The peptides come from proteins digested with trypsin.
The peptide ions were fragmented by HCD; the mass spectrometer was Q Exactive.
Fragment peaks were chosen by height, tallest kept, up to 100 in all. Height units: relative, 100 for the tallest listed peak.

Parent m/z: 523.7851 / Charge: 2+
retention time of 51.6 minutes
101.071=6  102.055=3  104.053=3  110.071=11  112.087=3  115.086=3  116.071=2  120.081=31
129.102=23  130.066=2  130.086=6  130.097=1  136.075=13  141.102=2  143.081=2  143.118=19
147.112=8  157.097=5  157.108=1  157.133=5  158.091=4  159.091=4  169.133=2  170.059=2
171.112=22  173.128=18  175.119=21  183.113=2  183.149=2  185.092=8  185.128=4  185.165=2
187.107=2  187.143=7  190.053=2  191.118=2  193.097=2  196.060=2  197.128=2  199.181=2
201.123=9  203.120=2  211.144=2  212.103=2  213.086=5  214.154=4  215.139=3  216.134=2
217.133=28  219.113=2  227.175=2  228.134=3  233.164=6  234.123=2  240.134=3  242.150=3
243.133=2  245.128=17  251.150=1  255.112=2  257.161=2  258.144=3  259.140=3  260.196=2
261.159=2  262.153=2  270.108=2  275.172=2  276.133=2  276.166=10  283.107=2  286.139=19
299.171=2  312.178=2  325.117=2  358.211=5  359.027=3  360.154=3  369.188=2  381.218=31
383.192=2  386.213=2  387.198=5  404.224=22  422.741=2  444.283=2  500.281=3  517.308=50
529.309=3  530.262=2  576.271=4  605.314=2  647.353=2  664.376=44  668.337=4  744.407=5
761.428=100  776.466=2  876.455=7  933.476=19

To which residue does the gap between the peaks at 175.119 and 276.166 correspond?
Here the gap is 101.047, a match for threonine (T) with its residue mass of 101.048.

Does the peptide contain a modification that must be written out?
No, nothing to report.

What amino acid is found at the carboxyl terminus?
Arginine (R)

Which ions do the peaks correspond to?
175.119 (y1) | 276.166 (y2) | 404.224 (y3) | 517.308 (y4) | 664.376 (y5) | 761.428 (y6) | 381.218 (y6^2) | 876.455 (y7) | 933.476 (y8) | 171.112 (b2) | 286.139 (b3) | 383.192 (b4) | 530.262 (b5) | 157.108 (y1-18) | 158.091 (y1-17) | 259.140 (y2-17) | 386.213 (y3-18) | 387.198 (y3-17) | 500.281 (y4-17) | 647.353 (y5-17) | 744.407 (y6-17) | 143.118 (a2) | 258.144 (a3) | 185.092 (int(DP-28)) | 213.086 (int(DP)) | 214.154 (int(LQ-28)) | 217.133 (int(PF-28)) | 233.164 (int(FL-28)) | 242.150 (int(LQ)) | 245.128 (int(PF)) | 261.159 (int(FL)) | 270.108 (int(GDP)) | 358.211 (int(PFL)) | 360.154 (int(DPF)) | 101.071 (imm(Q)) | 112.087 (imm(R-17)) | 120.081 (imm(F))

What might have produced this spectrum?
* LGDPFLQTR | 0.99

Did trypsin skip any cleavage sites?
The peptide contains none.